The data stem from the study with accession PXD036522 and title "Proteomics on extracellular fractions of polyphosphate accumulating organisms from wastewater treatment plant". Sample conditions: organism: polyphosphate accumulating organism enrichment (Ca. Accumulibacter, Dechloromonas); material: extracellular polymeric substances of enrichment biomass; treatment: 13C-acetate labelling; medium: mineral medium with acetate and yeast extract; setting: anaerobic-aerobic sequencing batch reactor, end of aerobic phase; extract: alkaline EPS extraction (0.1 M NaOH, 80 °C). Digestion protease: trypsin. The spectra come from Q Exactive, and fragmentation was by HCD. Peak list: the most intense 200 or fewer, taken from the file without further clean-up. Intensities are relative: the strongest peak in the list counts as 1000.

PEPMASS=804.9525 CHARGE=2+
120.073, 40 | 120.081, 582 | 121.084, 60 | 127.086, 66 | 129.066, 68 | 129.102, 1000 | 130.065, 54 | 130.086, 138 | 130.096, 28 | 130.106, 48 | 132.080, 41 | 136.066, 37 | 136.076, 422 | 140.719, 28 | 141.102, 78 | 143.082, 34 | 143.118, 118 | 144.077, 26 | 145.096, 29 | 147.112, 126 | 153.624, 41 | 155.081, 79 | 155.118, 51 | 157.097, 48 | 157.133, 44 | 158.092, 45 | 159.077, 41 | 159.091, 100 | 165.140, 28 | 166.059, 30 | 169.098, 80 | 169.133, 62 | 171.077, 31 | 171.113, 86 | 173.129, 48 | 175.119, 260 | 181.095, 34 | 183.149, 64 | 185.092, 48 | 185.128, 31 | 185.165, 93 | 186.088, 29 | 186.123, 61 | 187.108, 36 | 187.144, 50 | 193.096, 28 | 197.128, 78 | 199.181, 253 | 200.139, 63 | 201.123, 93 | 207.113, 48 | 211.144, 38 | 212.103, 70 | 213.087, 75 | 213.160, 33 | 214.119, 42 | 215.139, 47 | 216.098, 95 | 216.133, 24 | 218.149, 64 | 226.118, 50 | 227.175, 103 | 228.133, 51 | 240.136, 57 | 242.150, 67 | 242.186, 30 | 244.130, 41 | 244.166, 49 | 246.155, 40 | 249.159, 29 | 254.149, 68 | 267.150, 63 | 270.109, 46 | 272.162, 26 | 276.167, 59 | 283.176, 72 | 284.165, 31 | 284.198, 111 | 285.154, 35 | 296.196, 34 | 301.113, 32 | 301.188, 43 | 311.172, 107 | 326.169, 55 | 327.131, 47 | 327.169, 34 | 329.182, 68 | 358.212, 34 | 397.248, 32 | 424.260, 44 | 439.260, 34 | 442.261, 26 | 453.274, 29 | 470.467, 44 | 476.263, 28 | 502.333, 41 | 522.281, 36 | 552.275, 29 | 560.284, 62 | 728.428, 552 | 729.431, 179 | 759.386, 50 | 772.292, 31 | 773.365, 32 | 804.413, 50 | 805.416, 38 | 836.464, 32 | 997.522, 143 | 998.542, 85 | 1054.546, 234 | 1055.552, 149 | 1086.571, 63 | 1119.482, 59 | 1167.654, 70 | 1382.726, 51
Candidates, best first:
- LIGASLGPGDPELITR - 0.99
Modifications: none | Molecular formula: C71H121N19O23 | Intensity explained: 30% | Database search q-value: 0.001 | Observed mass: 1607.890 Da | Order taken from the database: A4-S5, P8-D10, P11-E12
Peak annotations: 158.092 (y1-NH3), 175.119 (y1), 199.181 (a2), 212.103 (int. GPG), 216.098 (int. GAS), 227.175 (b2), 242.150 (int. IGA), 254.149 (int. ASL-H2O), 270.109 (int. PGD), 272.162 (int. ASL), 276.167 (y2), 284.198 (b3), 327.131 (int. GPGD), 329.182 (int. IGAS), 424.260 (b5-H2O), 442.261 (b5), 453.274 (int. PELI), 502.333 (y4), 728.428 (y6), 729.431 (y6 isotope), 997.522 (y9), 1054.546 (y10), 1055.552 (y10 isotope), 1167.654 (y11), 1382.726 (y14)